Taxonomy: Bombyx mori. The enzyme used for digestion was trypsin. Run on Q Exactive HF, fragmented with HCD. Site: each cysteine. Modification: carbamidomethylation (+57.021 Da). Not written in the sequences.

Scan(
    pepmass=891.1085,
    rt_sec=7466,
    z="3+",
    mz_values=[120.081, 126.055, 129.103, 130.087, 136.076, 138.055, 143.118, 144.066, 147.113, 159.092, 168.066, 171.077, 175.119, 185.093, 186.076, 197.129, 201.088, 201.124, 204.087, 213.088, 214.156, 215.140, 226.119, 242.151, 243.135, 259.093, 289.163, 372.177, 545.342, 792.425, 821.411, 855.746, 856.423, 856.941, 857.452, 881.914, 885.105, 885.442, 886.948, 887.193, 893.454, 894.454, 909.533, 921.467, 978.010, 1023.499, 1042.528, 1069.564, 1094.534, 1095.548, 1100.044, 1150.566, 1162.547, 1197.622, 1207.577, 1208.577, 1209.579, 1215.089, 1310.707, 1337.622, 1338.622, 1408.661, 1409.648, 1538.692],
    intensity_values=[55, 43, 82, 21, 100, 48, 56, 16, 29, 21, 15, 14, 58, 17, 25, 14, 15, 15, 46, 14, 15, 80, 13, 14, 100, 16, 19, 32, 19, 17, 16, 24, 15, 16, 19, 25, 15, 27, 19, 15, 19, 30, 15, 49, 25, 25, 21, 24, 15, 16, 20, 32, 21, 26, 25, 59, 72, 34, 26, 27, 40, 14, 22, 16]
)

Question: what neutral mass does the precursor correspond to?
M = (m/z − 1.00728) × 3 = 2670.304 Da.

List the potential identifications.
LEETDEIEESSVLQCHQVGTLVR (prob. 99%)

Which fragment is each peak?
y1 = 175.119 | a2 = 215.140 | b2 = 243.135 | b3 = 372.177 | y5 = 545.342 | y14 2+ = 792.425 | y15 2+ = 856.941 | parent-H2O 3+ = 885.105 | parent-H2O 3+ M+1 = 885.442 | y8 = 909.533 | y16 2+ = 921.467 | y17 2+ = 978.010 | y18 2+ = 1042.528 | y9 = 1069.564 | y19 2+ = 1100.044 | y20 2+ = 1150.566 | y10 = 1197.622 | y21 2+ = 1215.089 | y11 = 1310.707

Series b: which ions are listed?
b2 and b3.